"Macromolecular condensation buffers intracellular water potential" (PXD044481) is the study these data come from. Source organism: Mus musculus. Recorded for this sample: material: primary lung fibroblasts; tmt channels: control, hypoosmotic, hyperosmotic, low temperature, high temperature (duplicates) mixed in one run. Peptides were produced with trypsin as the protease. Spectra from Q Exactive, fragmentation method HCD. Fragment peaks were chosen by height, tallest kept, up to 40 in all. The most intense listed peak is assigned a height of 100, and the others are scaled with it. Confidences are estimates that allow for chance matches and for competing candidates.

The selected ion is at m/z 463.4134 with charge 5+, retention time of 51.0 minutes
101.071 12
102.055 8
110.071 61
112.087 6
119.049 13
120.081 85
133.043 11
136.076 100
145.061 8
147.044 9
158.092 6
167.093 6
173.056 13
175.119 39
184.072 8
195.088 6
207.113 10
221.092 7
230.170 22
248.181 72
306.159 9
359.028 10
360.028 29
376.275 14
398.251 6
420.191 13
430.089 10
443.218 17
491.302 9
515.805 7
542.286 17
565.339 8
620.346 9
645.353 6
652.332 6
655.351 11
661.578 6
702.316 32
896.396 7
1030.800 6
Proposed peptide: (tmt)-YGDGGSSFQSTTGHC(cam)VHMR (90%)
Molecular formula: C93[13C]4H146N29[15N]O32S2; Precursor mass error: +1.8 ppm; Explained intensity: 64%; Protein: Heterogeneous nuclear ribonucleoprotein H2 (Hnrnph2, P70333); Location: 276-294; Taxon: Mus musculus
Fragment ions: immonium Q = 101.071; immonium H = 110.071; immonium R-NH3 = 112.087; immonium F = 120.081; immonium C(cam) = 133.043; immonium Y = 136.076; int GS = 145.061; y1-NH3 = 158.092; int GH-CO = 167.093; int GD = 173.056; y1 = 175.119; int GH = 195.088; intact tag = 230.170; y2 = 306.159; y6(2+) = 420.191; y3 = 443.218; y4 = 542.286; y5 = 702.316; y7 = 896.396